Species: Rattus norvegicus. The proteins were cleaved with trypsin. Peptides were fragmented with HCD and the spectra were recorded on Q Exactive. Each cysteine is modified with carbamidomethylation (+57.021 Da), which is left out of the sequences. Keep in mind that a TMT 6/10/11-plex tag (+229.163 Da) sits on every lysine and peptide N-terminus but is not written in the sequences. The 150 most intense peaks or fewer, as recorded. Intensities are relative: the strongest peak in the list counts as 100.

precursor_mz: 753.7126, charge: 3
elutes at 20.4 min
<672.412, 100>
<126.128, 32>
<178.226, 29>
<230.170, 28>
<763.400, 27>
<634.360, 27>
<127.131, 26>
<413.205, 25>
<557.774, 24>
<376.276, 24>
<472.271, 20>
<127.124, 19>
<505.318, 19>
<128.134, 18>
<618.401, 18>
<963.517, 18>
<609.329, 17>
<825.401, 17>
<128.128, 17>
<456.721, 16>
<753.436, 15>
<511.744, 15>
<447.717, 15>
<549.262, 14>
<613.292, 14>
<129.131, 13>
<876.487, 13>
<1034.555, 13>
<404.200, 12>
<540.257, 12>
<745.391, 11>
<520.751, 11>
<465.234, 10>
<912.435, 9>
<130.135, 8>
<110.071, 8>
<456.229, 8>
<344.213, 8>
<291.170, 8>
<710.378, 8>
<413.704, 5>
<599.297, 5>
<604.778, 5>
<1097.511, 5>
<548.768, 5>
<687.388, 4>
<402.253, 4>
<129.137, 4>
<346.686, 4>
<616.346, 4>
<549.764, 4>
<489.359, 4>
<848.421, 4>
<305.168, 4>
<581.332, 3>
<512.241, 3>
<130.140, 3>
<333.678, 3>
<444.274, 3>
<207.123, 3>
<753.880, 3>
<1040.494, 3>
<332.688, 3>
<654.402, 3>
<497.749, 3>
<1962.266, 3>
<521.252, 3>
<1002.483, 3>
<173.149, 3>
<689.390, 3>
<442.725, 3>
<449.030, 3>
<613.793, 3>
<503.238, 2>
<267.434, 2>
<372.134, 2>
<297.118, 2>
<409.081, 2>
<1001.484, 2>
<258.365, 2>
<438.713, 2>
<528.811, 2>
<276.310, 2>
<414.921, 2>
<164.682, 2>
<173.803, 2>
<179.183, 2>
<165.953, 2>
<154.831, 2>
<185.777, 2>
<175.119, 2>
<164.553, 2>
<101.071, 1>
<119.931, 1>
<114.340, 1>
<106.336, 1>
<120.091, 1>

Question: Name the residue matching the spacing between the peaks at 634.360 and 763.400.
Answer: Subtraction gives 129.040, which matches the residue mass of glutamate (E) (129.043).

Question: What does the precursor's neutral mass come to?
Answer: Result 2258.116 Da; calc: (m/z − 1.00728) × 3.

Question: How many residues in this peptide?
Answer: It has 16 residues.

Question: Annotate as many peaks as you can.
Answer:
126.128: reporter ion
230.170: cleaved tag
763.400: y4
634.360: y3
127.131: reporter ion
413.205: b5 2+
376.276: y1
472.271: b2
127.124: reporter ion
505.318: y2
128.134: reporter ion
963.517: y6
609.329: b3
825.401: b5
128.128: reporter ion
456.721: b6 2+
511.744: b7-H2O 2+
447.717: b6-H2O 2+
549.262: b8 2+
613.292: b9 2+
129.131: reporter ion
876.487: y5
1034.555: y7
404.200: b5-H2O 2+
540.257: b8-H2O 2+
745.391: y4-H2O
520.751: b7 2+
912.435: b6
130.135: reporter ion
110.071: imm(H)
344.213: b1
710.378: b4
413.704: b5 2+ M+1
604.778: b9-NH3 2+
1097.511: b8
129.137: reporter ion
346.686: b4-H2O 2+
616.346: y3-H2O
549.764: b8 2+ M+1
305.168: b3 2+
581.332: a3
512.241: b7-H2O 2+ M+1
130.140: reporter ion
444.274: a2
1040.494: b7
521.252: b7 2+ M+1
613.793: b9 2+ M+1
101.071: imm(Q)

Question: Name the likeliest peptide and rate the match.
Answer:
1. NQHTDSQGQASLEEEK [0.99]

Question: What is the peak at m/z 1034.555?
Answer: The ion y7 accounts for m/z 1034.555: the last 7 residues (ASLEEEK), charge 1+.

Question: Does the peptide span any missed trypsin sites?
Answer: Zero missed sites.

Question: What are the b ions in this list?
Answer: b1, b2, b3, b4, b5, b6, b7, b8 and b9.